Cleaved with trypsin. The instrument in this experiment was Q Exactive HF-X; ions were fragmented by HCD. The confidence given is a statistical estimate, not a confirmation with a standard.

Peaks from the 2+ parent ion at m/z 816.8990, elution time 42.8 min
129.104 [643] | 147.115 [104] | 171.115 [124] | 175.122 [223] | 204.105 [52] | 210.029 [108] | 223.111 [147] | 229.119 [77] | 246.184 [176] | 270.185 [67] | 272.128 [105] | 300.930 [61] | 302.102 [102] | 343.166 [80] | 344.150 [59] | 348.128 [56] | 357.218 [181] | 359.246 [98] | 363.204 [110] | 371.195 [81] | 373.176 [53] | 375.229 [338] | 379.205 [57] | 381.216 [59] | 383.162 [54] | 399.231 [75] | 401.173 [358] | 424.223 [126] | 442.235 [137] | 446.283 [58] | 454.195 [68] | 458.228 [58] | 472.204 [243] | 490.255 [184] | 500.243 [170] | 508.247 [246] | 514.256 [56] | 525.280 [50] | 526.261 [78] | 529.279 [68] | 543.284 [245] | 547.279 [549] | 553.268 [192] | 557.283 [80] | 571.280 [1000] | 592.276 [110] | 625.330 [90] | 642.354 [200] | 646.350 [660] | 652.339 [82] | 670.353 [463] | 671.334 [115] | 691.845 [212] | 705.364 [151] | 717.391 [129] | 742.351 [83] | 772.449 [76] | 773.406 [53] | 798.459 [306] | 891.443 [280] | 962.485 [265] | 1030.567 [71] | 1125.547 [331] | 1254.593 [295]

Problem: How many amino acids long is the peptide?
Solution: Its length is 13 residues.

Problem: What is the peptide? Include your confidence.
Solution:
1. SYKEYAWLNDSTR - 99%

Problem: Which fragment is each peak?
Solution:
| m/z | ion |
|---|---|
| 175.122 | y1 |
| 223.111 | a2 |
| 343.166 | internal LND |
| 363.204 | y3 |
| 379.205 | b3 |
| 508.247 | b4 |
| 592.276 | y5 |
| 691.845 | y11++ |
| 705.364 | y6 |
| 742.351 | b6 |
| 891.443 | y7 |
| 962.485 | y8 |
| 1125.547 | y9 |
| 1254.593 | y10 |

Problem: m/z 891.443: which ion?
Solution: m/z 891.443 is assigned as y7, that is, the last 7 residues (WLNDSTR), charge 1+.